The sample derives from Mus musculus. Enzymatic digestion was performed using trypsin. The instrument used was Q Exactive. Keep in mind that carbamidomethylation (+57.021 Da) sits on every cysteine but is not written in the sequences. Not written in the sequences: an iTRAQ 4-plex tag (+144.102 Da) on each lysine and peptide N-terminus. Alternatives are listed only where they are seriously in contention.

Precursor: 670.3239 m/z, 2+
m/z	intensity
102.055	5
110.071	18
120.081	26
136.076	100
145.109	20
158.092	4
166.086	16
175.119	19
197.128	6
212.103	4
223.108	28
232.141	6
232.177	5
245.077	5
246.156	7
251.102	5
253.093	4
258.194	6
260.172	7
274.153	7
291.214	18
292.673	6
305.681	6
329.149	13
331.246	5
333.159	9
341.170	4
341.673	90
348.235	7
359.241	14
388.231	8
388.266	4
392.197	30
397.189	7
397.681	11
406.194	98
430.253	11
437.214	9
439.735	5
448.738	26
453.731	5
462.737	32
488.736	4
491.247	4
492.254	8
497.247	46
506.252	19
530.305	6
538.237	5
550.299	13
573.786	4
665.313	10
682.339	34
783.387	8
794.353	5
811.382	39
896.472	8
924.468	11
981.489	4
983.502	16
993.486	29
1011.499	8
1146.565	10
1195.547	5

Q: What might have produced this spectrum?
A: ERHDELSYF
Assignment confidence: almost certain

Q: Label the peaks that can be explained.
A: 136.076 -> imm. Y; 406.194 -> b5++; 341.673 -> b4++; 497.247 -> b7-H2O++; 811.382 -> b5; 682.339 -> b4; 462.737 -> b6++; 993.486 -> b7-H2O; 223.108 -> int SY-CO; 120.081 -> imm. F; 145.109 -> cleaved tag; 506.252 -> b7++; 110.071 -> imm. H; 166.086 -> y1; 983.502 -> a7; 329.149 -> y2; 430.253 -> b2; 924.468 -> b6; 397.681 -> b5-NH3++; 665.313 -> b4-NH3; 333.159 -> b4-NH3++; 1011.499 -> b7; 896.472 -> a6; 783.387 -> a5; 397.189 -> b5-H2O++; 246.156 -> a1; 274.153 -> b1; 794.353 -> b5-NH3; 102.055 -> imm. E; 251.102 -> int SY; 245.077 -> int DE; 538.237 -> int RHDE; 453.731 -> b6-H2O++; 253.093 -> int HD

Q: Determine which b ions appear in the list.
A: b1, b2, b4, b5, b6 and b7.

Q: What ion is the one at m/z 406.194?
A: m/z 406.194 is due to b5++, that is, the first 5 residues (ERHDE), charge 2+.

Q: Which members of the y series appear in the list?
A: y1 and y2.